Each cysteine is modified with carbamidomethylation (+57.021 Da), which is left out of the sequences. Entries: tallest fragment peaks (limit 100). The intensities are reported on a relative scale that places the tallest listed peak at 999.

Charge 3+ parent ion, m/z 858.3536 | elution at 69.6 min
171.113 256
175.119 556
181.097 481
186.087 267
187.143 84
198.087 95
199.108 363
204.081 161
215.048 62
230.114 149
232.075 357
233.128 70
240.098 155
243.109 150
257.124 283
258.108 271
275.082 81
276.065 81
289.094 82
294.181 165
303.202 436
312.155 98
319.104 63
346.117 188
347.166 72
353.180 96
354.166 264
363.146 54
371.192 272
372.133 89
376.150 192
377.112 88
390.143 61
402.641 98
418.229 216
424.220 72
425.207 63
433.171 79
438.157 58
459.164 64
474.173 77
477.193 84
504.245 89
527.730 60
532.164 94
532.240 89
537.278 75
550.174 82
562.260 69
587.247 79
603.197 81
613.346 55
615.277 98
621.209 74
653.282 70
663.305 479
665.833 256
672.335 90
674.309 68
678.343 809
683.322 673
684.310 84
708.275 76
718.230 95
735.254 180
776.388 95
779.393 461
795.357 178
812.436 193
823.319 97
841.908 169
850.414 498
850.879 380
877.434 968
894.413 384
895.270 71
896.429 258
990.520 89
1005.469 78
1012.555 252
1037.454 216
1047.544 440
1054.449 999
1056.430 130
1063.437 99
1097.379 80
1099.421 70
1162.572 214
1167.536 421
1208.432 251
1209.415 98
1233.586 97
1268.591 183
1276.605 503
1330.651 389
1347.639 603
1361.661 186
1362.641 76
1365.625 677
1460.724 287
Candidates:
- ACGTCANCAGGQPTICDTPYDGVK, 99%
Modified residues: only the fixed ones
Chemical formula: C102H161N31O39S4
Matched intensity: 43%
Bond coverage: 15 of 23
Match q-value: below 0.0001
From protein: Oxidoreductase, zinc-binding dehydrogenase family (SPOA0430, Q5LKF1)
Protein positions: 91-114
Explained peaks:
ion	m/z
y9	1054.45
y6	678.34
y12	1365.63
y12^2	683.32
y12-H2O	1347.64
y7	779.39
y3	303.20
y10	1167.54
y8	894.41
b2	232.08
internal-AGG	186.09
b12	1208.43
y4	418.23
internal-PYD	376.15
internal-CAN	346.12
y11	1268.59
b7	735.25
y15-H2O^2	795.36
a2	204.08
internal-GGQ	243.11
b7-NH3	718.23
b5-H2O	532.16
internal-PYDGV	532.24
b4-H2O	372.13
internal-CDT	377.11
b5	550.17
b3	289.09
b6-H2O	603.20
internal-PYDG	433.17
internal-PTICD	587.25
b6	621.21
y12-H2O^2	674.31
internal-CGT	319.10
b4	390.14
y9^2	527.73

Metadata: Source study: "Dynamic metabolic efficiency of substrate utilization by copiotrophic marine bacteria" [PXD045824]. Species listed for the study: Alteromonas macleodii and Ruegeria pomeroyi DSS-3. Experimental condition: strain: DSS-3; material: cells; medium: acetate. Protease used: trypsin. Spectra were acquired on Orbitrap Fusion.